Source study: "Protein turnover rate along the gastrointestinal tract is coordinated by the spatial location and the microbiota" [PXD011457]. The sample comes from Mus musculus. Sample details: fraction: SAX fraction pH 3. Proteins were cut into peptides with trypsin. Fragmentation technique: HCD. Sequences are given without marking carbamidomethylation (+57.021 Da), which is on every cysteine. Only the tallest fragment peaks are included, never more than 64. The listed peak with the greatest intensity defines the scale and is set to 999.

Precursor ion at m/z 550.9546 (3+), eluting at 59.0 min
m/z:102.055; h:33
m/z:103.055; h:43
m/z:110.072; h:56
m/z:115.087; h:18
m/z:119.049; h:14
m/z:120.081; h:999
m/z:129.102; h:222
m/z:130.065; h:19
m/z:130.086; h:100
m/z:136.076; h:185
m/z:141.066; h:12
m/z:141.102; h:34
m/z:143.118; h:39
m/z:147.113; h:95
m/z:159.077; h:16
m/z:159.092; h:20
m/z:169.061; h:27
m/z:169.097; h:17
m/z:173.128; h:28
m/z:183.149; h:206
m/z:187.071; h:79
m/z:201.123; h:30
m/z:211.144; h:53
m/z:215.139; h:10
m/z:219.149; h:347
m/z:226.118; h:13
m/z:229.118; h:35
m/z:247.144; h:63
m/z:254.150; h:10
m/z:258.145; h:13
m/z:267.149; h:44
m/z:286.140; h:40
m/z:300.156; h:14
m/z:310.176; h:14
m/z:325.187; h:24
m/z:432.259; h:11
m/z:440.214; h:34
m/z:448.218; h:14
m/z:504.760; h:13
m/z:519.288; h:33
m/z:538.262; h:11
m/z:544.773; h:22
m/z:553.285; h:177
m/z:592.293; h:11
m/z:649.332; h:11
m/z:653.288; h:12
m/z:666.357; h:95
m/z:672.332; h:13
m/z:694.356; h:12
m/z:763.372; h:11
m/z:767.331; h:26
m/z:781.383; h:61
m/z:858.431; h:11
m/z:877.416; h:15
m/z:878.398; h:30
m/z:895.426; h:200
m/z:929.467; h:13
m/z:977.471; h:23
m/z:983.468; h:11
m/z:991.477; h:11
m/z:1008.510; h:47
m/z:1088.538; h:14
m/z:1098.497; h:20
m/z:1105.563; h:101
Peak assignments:
120.081,immonium F
219.149,a2
129.102,y1-H2O
183.149,int LP-CO
895.426,y7
553.285,y9(2+)
1105.563,y9
130.086,y1-NH3
666.357,y5
147.113,y1
187.071,int EG
247.144,b2
781.383,y6
211.144,int LP
1008.510,y8
286.140,int VEG
229.118,int VE
440.214,int PIND
519.288,y4
102.055,immonium E
201.123,int VE-CO
878.398,y7-NH3
169.061,int EG-H2O
325.187,int PIN
544.773,y9-NH3(2+)
159.077,int EG-CO
877.416,y7-H2O
1088.538,y9-NH3
300.156,int EGL
448.218,y7(2+)
504.760,y8(2+)
258.145,y2-H2O
432.259,y3
763.372,y6-H2O
991.477,y8-NH3
649.332,y5-NH3
Peptide call: FVEGLPINDFSREK, very strong, 99%
Monoisotopic mass: 1649.8413 Da
Share of listed intensity explained: 82%
Bonds covered: 9 of 13
Taxon: Mus musculus
Measured neutral mass: 1649.842 Da
Residues the ladder does not order: F1-V2, E3-L5, R12-E13